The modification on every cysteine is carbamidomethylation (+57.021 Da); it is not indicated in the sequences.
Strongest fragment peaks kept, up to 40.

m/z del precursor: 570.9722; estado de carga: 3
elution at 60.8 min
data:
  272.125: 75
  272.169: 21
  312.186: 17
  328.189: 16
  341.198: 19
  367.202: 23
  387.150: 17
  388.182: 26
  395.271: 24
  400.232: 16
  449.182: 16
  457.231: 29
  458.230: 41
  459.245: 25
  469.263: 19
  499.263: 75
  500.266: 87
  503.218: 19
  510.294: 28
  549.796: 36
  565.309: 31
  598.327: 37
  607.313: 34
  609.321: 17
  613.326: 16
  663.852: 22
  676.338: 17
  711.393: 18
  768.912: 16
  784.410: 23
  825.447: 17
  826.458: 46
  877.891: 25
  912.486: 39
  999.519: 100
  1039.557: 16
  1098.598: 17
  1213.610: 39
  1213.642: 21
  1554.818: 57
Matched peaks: y4+ 499.263, y5+ +V 598.327, y8+ +GGL 825.447, y9+ +S 912.486, y10+ +S 999.519, y10++ 500.266, y11+ +V 1098.598, y11++ 549.796, y12+ +D 1213.610, y12++ 607.313, y13++ +I 663.852, y15+ +DL 1554.818, b3+ +GVD 272.125, b6+ +LID 613.326, y14-H2O++ 711.393, y15-H2O++ 768.912, b4-H2O+ 367.202, int. VDL 328.189, int. DLID 457.231
Assignment: GVDLIDVSSGGLVSHQK
Confidence: 0.99
Chemical formula: C73H123N21O26
Cleavages seen: 10 of 16
Neutral mass: 1709.895 Da
Residues the ladder does not order: G1-V2, G10-L12, S14-K17

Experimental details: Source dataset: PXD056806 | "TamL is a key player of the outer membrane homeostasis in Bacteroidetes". The biological material was derived from Flavobacterium johnsoniae. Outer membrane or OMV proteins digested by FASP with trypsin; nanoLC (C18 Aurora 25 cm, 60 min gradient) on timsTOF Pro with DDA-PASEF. The sample: medium: CYE medium. Digestion enzyme: trypsin. What were the spectra measured on? timsTOF Pro.